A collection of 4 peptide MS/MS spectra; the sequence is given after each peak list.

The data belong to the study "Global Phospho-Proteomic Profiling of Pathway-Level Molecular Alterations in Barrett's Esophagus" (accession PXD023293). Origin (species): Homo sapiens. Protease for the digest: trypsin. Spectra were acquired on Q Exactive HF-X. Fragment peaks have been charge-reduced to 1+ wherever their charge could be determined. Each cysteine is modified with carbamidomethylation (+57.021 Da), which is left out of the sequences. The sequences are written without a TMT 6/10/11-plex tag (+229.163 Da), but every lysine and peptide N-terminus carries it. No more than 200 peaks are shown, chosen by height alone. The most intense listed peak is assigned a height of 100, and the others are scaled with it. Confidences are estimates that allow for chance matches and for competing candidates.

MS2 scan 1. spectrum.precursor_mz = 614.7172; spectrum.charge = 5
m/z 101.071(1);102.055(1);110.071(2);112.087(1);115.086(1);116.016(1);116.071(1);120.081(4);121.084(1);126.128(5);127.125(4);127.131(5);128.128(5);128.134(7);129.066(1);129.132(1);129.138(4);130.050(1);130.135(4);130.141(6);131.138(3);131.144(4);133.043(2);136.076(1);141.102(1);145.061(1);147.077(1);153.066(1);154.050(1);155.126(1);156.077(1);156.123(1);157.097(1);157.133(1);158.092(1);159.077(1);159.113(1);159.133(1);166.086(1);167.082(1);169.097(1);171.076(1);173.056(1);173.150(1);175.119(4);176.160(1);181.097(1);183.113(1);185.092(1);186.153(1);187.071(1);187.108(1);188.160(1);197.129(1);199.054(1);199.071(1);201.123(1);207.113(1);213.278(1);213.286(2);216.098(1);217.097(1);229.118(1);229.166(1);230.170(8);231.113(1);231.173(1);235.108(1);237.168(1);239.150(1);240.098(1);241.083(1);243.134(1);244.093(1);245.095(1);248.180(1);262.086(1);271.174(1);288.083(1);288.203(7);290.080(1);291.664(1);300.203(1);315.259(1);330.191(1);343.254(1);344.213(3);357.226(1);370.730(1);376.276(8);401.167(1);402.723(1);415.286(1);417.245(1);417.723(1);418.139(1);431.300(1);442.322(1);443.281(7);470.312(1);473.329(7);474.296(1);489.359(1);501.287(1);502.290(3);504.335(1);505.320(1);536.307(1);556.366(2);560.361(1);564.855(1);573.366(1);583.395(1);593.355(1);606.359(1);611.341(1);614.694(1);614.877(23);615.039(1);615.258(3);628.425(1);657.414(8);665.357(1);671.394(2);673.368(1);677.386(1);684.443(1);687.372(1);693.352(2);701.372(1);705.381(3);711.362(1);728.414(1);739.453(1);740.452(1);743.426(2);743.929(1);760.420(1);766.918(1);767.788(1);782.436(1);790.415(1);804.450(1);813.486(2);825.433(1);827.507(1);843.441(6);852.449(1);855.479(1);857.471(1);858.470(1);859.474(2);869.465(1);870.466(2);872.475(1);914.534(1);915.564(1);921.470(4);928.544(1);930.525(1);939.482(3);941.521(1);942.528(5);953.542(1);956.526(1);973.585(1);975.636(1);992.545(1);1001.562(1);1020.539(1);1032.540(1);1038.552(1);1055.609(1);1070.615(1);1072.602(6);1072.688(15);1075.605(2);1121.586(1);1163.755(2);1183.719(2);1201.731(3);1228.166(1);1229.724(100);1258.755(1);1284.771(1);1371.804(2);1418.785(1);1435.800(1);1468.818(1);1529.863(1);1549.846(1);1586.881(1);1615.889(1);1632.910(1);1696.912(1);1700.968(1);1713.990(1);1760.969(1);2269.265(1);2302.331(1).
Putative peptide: NVIDGDLCEQFNSM(ox)EPNKQK
Estimated confidence: very high
Formula: C122[13C]12H216N31[15N]3O43S2; Theoretical neutral mass: 3068.5516 Da; Mass error: -0.6 ppm
Assigned peaks: 376.276 [y1], 504.335 [y2], 431.300 [y3^2], 975.636 [y4], 1072.688 [y5], 1201.731 [y6], 1435.800 [y8], 1549.846 [y9], 1696.912 [y10], 344.213 [b1], 443.281 [b2], 556.366 [b3], 671.394 [b4], 728.414 [b5], 843.441 [b6], 956.526 [b7], 1183.719 [y6-H2O], 1284.771 [y7-CH4SO], 1371.804 [y8-CH4SO], 1418.785 [y8-NH3], 766.918 [y9-NH3^2], 1632.910 [y10-CH4SO], 1760.969 [y11-CH4SO], 825.433 [b6-H2O], 415.286 [a2], 288.083 [int DGD], 401.167 [int IDGD], 418.139 [int CEQ], 101.071 [immonium Q], 102.055 [immonium E], 120.081 [immonium F], 133.043 [immonium C(cam)], 230.170 [whole tag], 126.128 [tag reporter], 127.125 [tag reporter], 127.131 [tag reporter], 128.128 [tag reporter], 128.134 [tag reporter], 129.132 [tag reporter], 129.138 [tag reporter], 130.135 [tag reporter], 130.141 [tag reporter], 131.138 [tag reporter], 131.144 [tag reporter], 121.084 [immonium F iso1], 231.173 [whole tag iso1]

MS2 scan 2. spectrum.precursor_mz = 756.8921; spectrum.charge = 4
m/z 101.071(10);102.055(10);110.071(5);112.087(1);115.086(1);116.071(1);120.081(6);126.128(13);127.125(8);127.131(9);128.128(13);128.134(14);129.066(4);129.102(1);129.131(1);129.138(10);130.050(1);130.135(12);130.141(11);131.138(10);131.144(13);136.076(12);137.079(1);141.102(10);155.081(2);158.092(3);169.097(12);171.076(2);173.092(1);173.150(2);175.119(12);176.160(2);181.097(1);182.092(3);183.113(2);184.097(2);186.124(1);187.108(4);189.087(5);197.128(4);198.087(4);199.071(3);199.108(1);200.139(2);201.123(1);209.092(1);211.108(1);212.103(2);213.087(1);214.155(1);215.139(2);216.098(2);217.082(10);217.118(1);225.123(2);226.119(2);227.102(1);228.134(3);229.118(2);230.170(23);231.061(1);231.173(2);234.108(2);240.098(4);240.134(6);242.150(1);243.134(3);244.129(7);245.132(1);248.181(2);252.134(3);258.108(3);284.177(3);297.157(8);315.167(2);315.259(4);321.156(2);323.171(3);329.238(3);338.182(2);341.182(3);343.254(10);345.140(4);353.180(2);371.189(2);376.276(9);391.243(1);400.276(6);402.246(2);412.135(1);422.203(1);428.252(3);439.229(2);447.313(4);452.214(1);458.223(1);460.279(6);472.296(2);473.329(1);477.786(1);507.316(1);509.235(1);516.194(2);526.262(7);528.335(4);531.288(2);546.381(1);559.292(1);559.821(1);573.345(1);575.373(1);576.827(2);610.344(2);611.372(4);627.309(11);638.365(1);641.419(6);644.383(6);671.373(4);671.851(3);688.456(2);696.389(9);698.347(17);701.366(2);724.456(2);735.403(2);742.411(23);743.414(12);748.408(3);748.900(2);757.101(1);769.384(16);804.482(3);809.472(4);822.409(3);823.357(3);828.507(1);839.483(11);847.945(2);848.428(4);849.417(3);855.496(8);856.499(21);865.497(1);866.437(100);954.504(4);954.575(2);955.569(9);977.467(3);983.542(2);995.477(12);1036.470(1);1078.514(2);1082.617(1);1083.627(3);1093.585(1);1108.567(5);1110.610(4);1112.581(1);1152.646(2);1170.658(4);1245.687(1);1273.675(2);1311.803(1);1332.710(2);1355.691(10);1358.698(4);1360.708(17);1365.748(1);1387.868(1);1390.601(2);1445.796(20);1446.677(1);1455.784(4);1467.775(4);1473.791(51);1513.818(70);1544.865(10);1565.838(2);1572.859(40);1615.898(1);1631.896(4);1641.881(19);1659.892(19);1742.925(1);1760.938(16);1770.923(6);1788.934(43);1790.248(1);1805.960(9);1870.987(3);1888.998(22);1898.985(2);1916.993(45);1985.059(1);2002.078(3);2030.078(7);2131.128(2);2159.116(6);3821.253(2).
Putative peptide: LGPGGLDDRYSLVSEQLEPAATSTYR
Estimated confidence: very high
Formula: C129[13C]4H211N34[15N]O45; Theoretical neutral mass: 3023.5403 Da; Mass error: -0.3 ppm
Assigned peaks: 175.119 [y1], 338.182 [y2], 439.229 [y3], 526.262 [y4], 627.309 [y5], 698.347 [y6], 769.384 [y7], 866.437 [y8], 995.477 [y9], 1108.567 [y10], 343.254 [b1], 400.276 [b2], 611.372 [b5], 724.456 [b6], 839.483 [b7], 954.504 [b8], 1110.610 [b9], 1273.675 [b10], 1360.708 [b11], 1473.791 [b12], 1572.859 [b13], 1659.892 [b14], 1788.934 [b15], 1916.993 [b16], 2030.078 [b17], 2159.116 [b18], 158.092 [y1-NH3], 321.156 [y2-NH3], 422.203 [y3-NH3], 509.235 [y4-NH3], 848.428 [y8-H2O], 849.417 [y8-NH3], 977.467 [y9-H2O], 1093.585 [b9-NH3], 671.851 [b11-H2O^2], 1455.784 [b12-H2O], 1641.881 [b14-H2O], 1770.923 [b15-H2O], 1898.985 [b16-H2O], 315.259 [a1], 1082.617 [a9], 1245.687 [a10], 1332.710 [a11], 1445.796 [a12], 1544.865 [a13], 1631.896 [a14], 1760.938 [a15], 1888.998 [a16], 2002.078 [a17], 2131.128 [a18], 141.102 [int PA-CO], 155.081 [int GP], 169.097 [int PA], 171.076 [int TS-H2O], 173.092 [int AT], 183.113 [int SL-H2O], 187.108 [int VS], 189.087 [int TS], 199.071 [int SE-H2O], 199.108 [int EP-CO], 201.123 [int SL], 209.092 [int EP-H2O], 212.103 [int GPG], 214.155 [int QL-CO], 215.139 [int LE-CO], 217.082 [int SE], 225.123 [int LE-H2O], 226.119 [int AAT-H2O], 227.102 [int EP], 228.134 [int GGL], 229.118 [int LD], 231.061 [int DD], 240.098 [int EQ-H2O], 240.134 [int PAA], 242.150 [int QL], 243.134 [int LE], 244.129 [int AAT], 258.108 [int EQ], 341.182 [int PAAT], 345.140 [int SEQ], 353.180 [int EQL-H2O], 371.189 [int EQL], 458.223 [int SEQL], 101.071 [immonium Q], 102.055 [immonium E], 112.087 [immonium R-NH3], 136.076 [immonium Y], 230.170 [whole tag], 126.128 [tag reporter], 127.125 [tag reporter], 127.131 [tag reporter], 128.128 [tag reporter], 128.134 [tag reporter], 129.131 [tag reporter], 129.138 [tag reporter], 130.135 [tag reporter], 130.141 [tag reporter], 131.138 [tag reporter], 131.144 [tag reporter], 137.079 [immonium Y iso1], 231.173 [whole tag iso1], 245.132 [int AAT iso1]

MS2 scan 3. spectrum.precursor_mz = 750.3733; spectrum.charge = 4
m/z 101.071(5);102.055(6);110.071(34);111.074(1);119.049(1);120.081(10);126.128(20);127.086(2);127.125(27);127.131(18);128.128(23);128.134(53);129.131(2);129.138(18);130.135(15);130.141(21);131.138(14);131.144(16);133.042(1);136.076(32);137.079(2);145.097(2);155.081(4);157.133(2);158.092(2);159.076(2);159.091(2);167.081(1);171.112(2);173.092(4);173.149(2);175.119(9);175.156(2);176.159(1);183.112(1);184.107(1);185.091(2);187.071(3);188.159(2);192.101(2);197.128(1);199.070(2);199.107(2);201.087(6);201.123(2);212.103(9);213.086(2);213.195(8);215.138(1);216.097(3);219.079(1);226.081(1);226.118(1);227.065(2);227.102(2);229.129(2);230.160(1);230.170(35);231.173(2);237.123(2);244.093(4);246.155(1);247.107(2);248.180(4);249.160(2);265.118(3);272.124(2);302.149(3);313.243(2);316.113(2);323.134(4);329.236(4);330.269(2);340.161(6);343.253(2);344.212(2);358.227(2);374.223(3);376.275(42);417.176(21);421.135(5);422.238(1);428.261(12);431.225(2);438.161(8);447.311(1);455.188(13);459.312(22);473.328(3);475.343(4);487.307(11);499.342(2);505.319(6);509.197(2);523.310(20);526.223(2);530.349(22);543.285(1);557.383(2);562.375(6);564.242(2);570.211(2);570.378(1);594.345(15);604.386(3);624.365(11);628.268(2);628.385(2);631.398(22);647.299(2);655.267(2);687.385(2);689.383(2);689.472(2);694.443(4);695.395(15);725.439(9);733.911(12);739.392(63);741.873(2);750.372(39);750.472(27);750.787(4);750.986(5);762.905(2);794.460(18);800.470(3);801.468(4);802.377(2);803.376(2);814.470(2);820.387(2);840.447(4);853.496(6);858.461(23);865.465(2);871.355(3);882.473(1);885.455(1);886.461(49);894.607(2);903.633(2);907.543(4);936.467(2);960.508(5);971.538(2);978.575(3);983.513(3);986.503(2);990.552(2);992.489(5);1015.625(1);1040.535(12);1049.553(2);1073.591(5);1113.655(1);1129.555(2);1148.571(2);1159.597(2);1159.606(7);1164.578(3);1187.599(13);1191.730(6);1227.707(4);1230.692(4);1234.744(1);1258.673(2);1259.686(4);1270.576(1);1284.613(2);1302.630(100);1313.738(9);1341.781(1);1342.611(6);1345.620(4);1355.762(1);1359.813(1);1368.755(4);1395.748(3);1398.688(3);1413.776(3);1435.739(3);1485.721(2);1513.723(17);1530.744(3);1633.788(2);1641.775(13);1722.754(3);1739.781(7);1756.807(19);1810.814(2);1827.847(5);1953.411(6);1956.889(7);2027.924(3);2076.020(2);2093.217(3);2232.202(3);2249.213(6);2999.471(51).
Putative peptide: GSIHDFPGFDPNQDAEALYTAM(ox)K
Estimated confidence: very high
Formula: C128[13C]8H202N30[15N]2O42S; Theoretical neutral mass: 2997.4584 Da; Mass error: +1.9 ppm
Assigned peaks: 376.275 [y1], 523.310 [y2], 594.345 [y3], 695.395 [y4], 858.461 [y5], 971.538 [y6], 374.223 [b2], 487.307 [b3], 624.365 [b4], 739.392 [b5], 886.461 [b6], 983.513 [b7], 1040.535 [b8], 1187.599 [b9], 1302.630 [b10], 1513.723 [b12], 1641.775 [b13], 1756.807 [b14], 1827.847 [b15], 1956.889 [b16], 2027.924 [b17], 530.349 [y3-CH4SO], 631.398 [y4-CH4SO], 794.460 [y5-CH4SO], 840.447 [y5-H2O], 907.543 [y6-CH4SO], 978.575 [y7-CH4SO], 1284.613 [b10-H2O], 1739.781 [b14-NH3], 1810.814 [b15-NH3], 459.312 [a3], 1159.606 [a9], 1485.721 [a12], 750.372 [precursor^4], 127.086 [int PG-CO], 145.097 [int TA-CO], 155.081 [int PG], 159.076 [int DA-CO], 173.092 [int TA], 183.112 [int SI-H2O], 184.107 [int PN-CO], 185.091 [int DP-CO], 187.071 [int DA], 201.087 [int AE], 201.123 [int SI], 212.103 [int PN], 213.086 [int DP], 216.097 [int QD-CO], 219.079 [int AM(ox)], 237.123 [int YT-CO], 244.093 [int QD], 247.107 [int YT-H2O], 265.118 [int YT], 272.124 [int AEA], 302.149 [int FPG], 316.113 [int DAE], 340.161 [int PNQ], 417.176 [int DFPG], 455.188 [int DPNQ], 526.223 [int PNQDA], 628.268 [int PGFDPN], 655.267 [int PNQDAE], 101.071 [immonium Q], 102.055 [immonium E], 110.071 [immonium H], 120.081 [immonium F], 136.076 [immonium Y], 230.170 [whole tag], 126.128 [tag reporter], 127.125 [tag reporter], 127.131 [tag reporter], 128.128 [tag reporter], 128.134 [tag reporter], 129.131 [tag reporter], 129.138 [tag reporter], 130.135 [tag reporter], 130.141 [tag reporter], 131.138 [tag reporter], 131.144 [tag reporter], 111.074 [immonium H iso1], 137.079 [immonium Y iso1], 231.173 [whole tag iso1]

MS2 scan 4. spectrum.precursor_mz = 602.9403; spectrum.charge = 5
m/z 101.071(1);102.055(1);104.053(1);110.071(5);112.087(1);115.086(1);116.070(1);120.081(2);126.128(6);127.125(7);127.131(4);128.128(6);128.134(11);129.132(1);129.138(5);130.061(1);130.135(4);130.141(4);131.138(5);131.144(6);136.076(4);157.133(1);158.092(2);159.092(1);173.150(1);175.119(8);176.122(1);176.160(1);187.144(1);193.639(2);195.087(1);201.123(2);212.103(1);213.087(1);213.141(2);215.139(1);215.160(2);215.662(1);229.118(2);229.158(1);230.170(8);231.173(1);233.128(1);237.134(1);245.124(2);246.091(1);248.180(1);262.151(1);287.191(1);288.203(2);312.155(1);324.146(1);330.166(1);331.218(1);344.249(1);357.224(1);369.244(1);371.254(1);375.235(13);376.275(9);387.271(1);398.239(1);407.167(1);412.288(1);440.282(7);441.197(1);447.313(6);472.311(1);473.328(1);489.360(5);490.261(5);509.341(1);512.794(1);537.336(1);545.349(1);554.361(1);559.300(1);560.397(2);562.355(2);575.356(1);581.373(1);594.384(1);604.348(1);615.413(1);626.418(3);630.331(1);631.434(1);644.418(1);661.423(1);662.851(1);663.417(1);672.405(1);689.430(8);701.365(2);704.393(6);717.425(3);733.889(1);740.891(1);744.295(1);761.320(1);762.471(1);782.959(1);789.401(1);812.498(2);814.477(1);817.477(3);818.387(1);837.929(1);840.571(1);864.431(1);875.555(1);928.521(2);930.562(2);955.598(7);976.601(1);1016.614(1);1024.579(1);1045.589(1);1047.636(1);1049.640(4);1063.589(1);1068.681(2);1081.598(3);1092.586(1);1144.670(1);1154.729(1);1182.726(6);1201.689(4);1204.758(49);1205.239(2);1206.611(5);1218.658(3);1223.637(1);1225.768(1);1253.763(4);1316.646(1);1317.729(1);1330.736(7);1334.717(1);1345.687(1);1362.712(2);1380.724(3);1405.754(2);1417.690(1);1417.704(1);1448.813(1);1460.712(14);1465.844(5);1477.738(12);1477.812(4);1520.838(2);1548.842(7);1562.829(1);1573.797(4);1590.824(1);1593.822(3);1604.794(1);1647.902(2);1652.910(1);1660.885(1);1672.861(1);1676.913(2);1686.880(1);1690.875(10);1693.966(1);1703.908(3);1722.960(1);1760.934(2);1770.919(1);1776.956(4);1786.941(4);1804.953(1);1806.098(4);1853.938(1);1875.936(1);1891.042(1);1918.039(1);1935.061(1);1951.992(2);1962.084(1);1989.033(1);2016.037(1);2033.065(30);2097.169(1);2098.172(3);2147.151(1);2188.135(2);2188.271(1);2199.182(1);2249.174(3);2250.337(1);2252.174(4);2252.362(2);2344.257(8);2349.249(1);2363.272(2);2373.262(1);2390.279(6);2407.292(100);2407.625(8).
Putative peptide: GPKVDINAPDVEVHGPDWHLK
Estimated confidence: high
Formula: C129[13C]12H219N32[15N]3O37; Theoretical neutral mass: 3009.6645 Da; Mass error: +0.2 ppm
Assigned peaks: 376.275 [y1], 489.360 [y2], 626.418 [y3], 812.498 [y4], 1024.579 [y6], 512.794 [y6^2], 1081.598 [y7], 1218.658 [y8], 1317.729 [y9], 287.191 [b1], 371.254 [b3^2], 840.571 [b4], 955.598 [b5], 1068.681 [b6], 1182.726 [b7], 1253.763 [b8], 1465.844 [b10], 782.959 [b11^2], 1693.966 [b12], 2199.182 [b17], 398.239 [y4-NH3^2], 1063.589 [y7-H2O], 2252.174 [y18-H2O], 1448.813 [b10-NH3], 1676.913 [b12-NH3], 1154.729 [a7], 1225.768 [a8], 102.055 [immonium E], 110.071 [immonium H], 159.092 [immonium W], 230.170 [whole tag], 126.128 [tag reporter], 127.125 [tag reporter], 127.131 [tag reporter], 128.128 [tag reporter], 128.134 [tag reporter], 129.132 [tag reporter], 129.138 [tag reporter], 130.135 [tag reporter], 130.141 [tag reporter], 131.138 [tag reporter], 131.144 [tag reporter], 231.173 [whole tag iso1]